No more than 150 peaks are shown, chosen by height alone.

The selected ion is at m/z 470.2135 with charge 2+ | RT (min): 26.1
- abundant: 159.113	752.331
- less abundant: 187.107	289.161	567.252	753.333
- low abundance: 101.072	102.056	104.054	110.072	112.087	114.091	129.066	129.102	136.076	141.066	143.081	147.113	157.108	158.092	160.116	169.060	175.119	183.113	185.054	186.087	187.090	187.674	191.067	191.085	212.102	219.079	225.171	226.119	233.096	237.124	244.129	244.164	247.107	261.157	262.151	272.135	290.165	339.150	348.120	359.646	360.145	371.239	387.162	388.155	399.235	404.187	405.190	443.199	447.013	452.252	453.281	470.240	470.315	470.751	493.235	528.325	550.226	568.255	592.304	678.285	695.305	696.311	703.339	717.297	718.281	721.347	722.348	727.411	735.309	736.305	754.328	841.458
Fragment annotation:
m/z 175.12: y1+
m/z 262.15: y2+
m/z 493.24: y5+
m/z 592.30: y6+
m/z 721.35: y7+
m/z 219.08: b2+
m/z 348.12: b3+
m/z 157.11: y1-H2O+
m/z 158.09: y1-NH3+
m/z 703.34: y7-H2O+
m/z 191.09: a2+
m/z 102.06: imm. E
m/z 104.05: imm. M
m/z 112.09: imm. R-NH3
m/z 722.35: y7+ M+1
Candidate: SMEVGSSSR (0.99)
PTMs: none | Mass error: -0.3 ppm | Matched intensity: 15% | Cleavages seen: 5 of 8 | Observed mass: 938.412 Da | Residues whose order the peaks leave open: S1-M2, G5-S7

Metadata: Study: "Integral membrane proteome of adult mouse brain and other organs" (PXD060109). The sample was obtained from Mus musculus. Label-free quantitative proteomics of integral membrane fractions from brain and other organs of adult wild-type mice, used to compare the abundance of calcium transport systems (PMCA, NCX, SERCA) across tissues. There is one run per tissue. Sample details: genotype: wild type; material: intestine; extract: integral membrane fraction (carbonate-extracted); time: adult. The protease used was trypsin.